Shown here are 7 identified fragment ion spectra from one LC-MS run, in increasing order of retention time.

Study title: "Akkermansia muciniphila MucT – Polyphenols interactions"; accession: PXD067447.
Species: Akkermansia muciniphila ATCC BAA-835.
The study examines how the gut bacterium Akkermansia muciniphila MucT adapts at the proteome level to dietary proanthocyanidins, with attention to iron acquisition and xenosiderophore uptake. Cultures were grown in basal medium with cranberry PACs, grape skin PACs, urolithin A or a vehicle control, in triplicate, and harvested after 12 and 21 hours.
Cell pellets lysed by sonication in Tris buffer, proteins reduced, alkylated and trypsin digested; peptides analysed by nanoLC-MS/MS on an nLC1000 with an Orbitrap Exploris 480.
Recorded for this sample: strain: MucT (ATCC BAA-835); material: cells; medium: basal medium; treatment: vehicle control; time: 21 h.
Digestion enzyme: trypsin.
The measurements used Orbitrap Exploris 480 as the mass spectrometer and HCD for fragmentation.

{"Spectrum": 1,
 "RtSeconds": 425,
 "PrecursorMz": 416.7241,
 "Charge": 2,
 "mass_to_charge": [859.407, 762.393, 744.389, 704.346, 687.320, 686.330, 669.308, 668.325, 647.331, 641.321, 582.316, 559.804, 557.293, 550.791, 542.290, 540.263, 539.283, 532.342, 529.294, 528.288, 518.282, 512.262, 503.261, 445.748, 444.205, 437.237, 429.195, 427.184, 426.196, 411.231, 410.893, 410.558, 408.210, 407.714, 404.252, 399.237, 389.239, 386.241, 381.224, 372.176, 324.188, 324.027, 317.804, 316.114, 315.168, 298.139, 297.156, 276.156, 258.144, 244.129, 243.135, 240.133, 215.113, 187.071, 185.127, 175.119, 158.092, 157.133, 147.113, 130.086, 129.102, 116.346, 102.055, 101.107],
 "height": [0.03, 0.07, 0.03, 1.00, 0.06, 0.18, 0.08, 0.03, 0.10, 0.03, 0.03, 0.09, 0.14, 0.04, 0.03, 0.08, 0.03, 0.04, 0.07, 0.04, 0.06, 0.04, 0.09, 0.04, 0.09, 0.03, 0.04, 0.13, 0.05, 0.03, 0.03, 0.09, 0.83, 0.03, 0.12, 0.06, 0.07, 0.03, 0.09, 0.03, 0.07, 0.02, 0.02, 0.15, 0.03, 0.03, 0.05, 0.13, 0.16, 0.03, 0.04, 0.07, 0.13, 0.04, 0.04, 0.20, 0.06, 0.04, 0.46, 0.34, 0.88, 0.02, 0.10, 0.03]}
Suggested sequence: KGEEIEK 99%
Molecular formula: C35H61N9O14; Precursor mass error: -0.2 ppm; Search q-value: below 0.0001
Marked peaks: 704.346 (y6), 129.102 (y1-H2O), 408.210 (precursor-NH3(2+)), 147.113 (y1), 130.086 (y1-NH3), 686.330 (b6), 258.144 (y2-H2O), 316.114 (internal GEE), 557.293 (b5), 427.184 (b4-NH3), 276.156 (y2), 102.055 (E immonium), 647.331 (y5), 444.205 (b4), 540.263 (b5-NH3), 669.308 (b6-NH3), 389.239 (y3), 529.294 (a5), 518.282 (y4), 687.320 (y6-NH3), 297.156 (b3-H2O), 426.196 (b4-H2O), 429.195 (internal GEEI), 243.135 (internal EI), 187.071 (internal GE), 298.139 (b3-NH3), 407.714 (precursor-H2O(2+)), 372.176 (internal EEI), 315.168 (b3), 539.283 (b5-H2O), 101.107 (a1), 668.325 (b6-H2O)

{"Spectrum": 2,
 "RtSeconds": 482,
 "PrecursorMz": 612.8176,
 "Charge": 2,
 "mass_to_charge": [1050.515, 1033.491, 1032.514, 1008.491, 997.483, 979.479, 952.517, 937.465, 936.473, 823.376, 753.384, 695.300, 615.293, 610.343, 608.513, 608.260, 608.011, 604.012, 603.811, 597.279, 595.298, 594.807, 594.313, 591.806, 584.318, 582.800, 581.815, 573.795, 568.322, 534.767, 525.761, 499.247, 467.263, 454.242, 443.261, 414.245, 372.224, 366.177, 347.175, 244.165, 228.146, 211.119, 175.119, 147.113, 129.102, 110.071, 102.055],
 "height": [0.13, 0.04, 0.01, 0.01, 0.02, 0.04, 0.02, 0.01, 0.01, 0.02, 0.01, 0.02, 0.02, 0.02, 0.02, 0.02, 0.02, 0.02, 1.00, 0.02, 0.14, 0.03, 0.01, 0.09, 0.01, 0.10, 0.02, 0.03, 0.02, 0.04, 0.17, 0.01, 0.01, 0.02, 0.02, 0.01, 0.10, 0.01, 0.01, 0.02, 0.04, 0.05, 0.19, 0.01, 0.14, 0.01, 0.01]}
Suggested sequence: ARPERPPMDR 90%
Molecular formula: C50H85N19O15S; Precursor mass error: +1.1 ppm; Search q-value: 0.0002
Marked peaks: 603.811 (precursor-H2O(2+)), 175.119 (y1), 525.761 (b9(2+)), 1050.515 (b9), 211.119 (b2-NH3), 979.479 (y8-H2O), 1033.491 (b9-NH3), 228.146 (b2), 610.343 (b5), 597.279 (y5-H2O), 615.293 (y5), 454.242 (b4), 997.483 (y8), 499.247 (y8(2+)), 102.055 (E immonium), 1032.514 (b9-H2O), 753.384 (y6-H2O)

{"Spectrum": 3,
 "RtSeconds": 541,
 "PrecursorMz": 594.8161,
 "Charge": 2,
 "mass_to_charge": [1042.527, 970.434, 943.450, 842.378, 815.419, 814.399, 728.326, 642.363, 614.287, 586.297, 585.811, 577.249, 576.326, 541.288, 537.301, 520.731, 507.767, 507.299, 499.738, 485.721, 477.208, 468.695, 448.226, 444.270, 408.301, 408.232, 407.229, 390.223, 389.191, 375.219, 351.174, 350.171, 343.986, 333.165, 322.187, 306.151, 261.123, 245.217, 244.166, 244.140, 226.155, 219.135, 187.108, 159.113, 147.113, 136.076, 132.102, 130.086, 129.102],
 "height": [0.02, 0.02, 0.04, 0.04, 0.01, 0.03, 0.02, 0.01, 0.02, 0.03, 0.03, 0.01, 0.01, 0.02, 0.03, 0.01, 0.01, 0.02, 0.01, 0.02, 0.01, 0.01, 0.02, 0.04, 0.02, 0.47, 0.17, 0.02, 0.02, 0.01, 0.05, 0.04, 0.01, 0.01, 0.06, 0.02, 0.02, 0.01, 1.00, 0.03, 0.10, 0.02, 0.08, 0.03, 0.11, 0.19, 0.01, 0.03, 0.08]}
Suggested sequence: DADKRLDEVK 90%
Molecular formula: C49H85N15O19; Precursor mass error: +2.5 ppm; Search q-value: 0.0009
Marked peaks: 147.113 (y1), 129.102 (y1-H2O), 943.450 (b8), 444.270 (y7(2+)), 586.297 (b5), 537.301 (y9(2+)), 130.086 (y1-NH3), 814.399 (b7), 585.811 (precursor-H2O(2+)), 1042.527 (b9), 375.219 (y3)

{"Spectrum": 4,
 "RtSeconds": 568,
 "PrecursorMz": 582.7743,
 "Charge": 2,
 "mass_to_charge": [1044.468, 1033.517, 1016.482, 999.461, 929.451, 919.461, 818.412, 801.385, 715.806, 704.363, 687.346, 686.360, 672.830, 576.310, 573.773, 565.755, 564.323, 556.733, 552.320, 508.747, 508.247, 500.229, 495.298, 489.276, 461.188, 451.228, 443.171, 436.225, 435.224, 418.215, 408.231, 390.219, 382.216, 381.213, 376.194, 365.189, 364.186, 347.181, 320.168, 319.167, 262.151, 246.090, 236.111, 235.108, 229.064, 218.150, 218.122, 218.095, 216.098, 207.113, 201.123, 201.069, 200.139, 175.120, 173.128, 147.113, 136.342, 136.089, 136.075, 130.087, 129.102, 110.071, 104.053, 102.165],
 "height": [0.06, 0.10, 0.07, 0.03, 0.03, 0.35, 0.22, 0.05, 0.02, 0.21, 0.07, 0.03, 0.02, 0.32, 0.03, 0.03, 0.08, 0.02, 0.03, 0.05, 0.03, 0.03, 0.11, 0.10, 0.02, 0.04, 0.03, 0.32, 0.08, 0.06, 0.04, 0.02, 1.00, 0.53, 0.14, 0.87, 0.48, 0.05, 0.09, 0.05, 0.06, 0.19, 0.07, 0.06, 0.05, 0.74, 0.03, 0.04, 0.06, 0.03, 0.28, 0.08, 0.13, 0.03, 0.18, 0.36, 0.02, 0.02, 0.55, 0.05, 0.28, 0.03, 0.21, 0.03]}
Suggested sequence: MNTNQSLNSR 99%
Molecular formula: C44H77N17O18S; Precursor mass error: -1.1 ppm; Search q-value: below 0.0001
Marked peaks: 919.461 (y8), 576.310 (y5), 818.412 (y7), 104.053 (M immonium), 704.363 (y6), 246.090 (b2), 376.194 (y3), 1033.517 (y9), 489.276 (y4), 687.346 (y6-NH3), 1016.482 (y9-NH3), 262.151 (y2), 801.385 (y7-NH3), 508.747 (y9-NH3(2+)), 229.064 (b2-NH3), 451.228 (y8-H2O(2+)), 218.095 (a2), 508.247 (y9-H2O(2+)), 573.773 (precursor-H2O(2+)), 443.171 (b4-H2O), 175.120 (y1), 686.360 (y6-H2O), 461.188 (b4)

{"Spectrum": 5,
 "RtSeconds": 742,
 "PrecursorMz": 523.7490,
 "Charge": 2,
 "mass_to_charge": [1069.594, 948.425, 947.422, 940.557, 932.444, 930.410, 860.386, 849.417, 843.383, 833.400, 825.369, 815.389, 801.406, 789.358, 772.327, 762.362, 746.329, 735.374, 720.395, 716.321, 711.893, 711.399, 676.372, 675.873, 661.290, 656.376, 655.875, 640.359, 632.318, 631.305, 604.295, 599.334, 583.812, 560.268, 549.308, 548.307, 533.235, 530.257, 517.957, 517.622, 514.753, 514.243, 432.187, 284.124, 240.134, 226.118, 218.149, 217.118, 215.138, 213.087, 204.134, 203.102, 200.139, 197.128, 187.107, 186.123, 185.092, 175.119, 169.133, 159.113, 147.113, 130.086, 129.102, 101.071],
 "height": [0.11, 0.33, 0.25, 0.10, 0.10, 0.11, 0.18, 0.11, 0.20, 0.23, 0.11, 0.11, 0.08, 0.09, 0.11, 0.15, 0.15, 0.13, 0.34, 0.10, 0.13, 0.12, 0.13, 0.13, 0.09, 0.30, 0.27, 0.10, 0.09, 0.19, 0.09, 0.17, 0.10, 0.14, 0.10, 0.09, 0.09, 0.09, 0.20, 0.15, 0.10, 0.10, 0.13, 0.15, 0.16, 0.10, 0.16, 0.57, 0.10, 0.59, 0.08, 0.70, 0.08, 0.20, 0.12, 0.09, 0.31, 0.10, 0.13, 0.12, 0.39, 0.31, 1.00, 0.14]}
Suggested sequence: VSAQQTHFE 90%
Molecular formula: C45H67N13O16; Precursor mass error: +0.5 ppm; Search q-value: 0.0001
Marked peaks: 947.422 (y8), 860.386 (y7), 240.134 (b3-H2O), 101.071 (Q immonium), 432.187 (y3), 159.113 (a2), 187.107 (b2), 772.327 (y6-NH3), 533.235 (y4), 789.358 (y6), 661.290 (y5)

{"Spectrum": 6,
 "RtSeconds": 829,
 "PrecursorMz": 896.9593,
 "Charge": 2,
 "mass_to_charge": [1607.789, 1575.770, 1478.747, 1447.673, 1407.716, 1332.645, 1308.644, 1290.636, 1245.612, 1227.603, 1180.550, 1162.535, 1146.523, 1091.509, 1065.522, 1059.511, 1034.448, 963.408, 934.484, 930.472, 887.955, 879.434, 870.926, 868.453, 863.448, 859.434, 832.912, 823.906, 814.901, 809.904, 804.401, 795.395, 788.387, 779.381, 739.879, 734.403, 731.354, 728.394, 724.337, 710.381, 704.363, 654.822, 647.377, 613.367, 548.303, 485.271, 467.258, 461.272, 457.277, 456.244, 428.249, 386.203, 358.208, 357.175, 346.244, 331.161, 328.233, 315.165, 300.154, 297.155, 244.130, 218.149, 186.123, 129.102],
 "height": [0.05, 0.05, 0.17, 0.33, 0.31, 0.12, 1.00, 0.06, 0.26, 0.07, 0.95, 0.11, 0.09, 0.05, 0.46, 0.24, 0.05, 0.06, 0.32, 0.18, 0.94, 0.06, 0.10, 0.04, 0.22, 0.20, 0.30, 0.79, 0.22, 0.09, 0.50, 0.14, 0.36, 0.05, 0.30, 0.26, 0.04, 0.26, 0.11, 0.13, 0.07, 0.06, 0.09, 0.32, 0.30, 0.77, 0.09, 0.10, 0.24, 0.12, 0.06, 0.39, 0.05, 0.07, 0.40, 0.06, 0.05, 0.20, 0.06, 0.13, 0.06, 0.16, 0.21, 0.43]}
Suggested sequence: GKEAVKDMAESVSDKAK 99%
Molecular formula: C74H129N21O28S; Precursor mass error: +0.2 ppm; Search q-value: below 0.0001
Marked peaks: 1308.644 (y12), 1180.550 (y11), 887.955 (precursor-H2O(2+)), 823.906 (b16(2+)), 485.271 (b5), 804.401 (y15(2+)), 1065.522 (y10), 129.102 (y1-H2O), 346.244 (y3), 386.203 (b4), 788.387 (b15(2+)), 1447.673 (b14), 613.367 (b6), 934.484 (y9), 1407.716 (y13), 548.303 (y5), 739.879 (y14(2+)), 734.403 (y7), 728.394 (b7), 1245.612 (b12), 1059.511 (b10), 457.277 (a5), 863.448 (y8), 814.901 (b16-H2O(2+)), 186.123 (b2), 859.434 (b8), 315.165 (b3), 930.472 (b9), 1478.747 (y14), 218.149 (y2), 795.395 (y15-H2O(2+)), 710.381 (b7-H2O), 297.155 (b3-H2O), 1332.645 (b13), 724.337 (b14(2+)), 1162.535 (y11-H2O), 461.272 (y4), 647.377 (y6), 467.258 (b5-H2O), 704.363 (y13(2+)), 1227.603 (b12-H2O), 244.130 (internal KD), 300.154 (internal EAV), 428.249 (internal KEAV), 654.822 (y12(2+)), 1290.636 (y12-H2O), 331.161 (internal SDK), 1575.770 (b15), 1607.789 (y15), 779.381 (b15-H2O(2+)), 358.208 (a4), 328.233 (y3-H2O), 868.453 (y16(2+))

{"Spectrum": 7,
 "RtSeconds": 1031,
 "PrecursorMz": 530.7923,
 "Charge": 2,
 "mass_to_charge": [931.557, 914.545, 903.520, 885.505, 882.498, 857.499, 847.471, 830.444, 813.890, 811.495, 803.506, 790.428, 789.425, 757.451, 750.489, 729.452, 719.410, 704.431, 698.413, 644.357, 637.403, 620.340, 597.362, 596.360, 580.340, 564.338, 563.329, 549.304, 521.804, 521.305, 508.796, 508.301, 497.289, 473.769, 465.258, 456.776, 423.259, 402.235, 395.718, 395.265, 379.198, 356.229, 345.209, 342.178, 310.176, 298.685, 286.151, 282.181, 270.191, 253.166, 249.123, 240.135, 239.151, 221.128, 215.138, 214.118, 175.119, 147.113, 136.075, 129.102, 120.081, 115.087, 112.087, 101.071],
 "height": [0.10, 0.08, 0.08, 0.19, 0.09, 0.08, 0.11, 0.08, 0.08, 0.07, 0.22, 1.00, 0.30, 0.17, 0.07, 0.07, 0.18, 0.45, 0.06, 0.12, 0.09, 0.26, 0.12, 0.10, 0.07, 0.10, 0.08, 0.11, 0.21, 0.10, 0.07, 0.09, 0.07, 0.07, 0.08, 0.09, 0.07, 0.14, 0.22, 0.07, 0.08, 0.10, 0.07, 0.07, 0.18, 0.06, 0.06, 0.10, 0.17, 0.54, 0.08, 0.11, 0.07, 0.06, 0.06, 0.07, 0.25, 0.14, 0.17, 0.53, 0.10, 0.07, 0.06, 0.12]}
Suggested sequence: VNQVAFGPTK 90%
Molecular formula: C48H77N13O14; Precursor mass error: -1.2 ppm; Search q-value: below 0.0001
Marked peaks: 129.102 (y1-H2O), 620.340 (y6), 719.410 (y7), 402.235 (y4), 147.113 (y1), 101.071 (Q immonium), 549.304 (y5), 847.471 (y8), 120.081 (F immonium), 830.444 (y8-NH3), 214.118 (b2), 342.178 (b3), 345.209 (y3)
Likely co-fragmented peptide: KQVPAILYK (2+, m/z 530.33): 310.176 (y2), 356.229 (b3), 423.259 (y3), 637.403 (b6), 704.431 (y6), 750.489 (b7), 803.506 (y7), 931.557 (y8)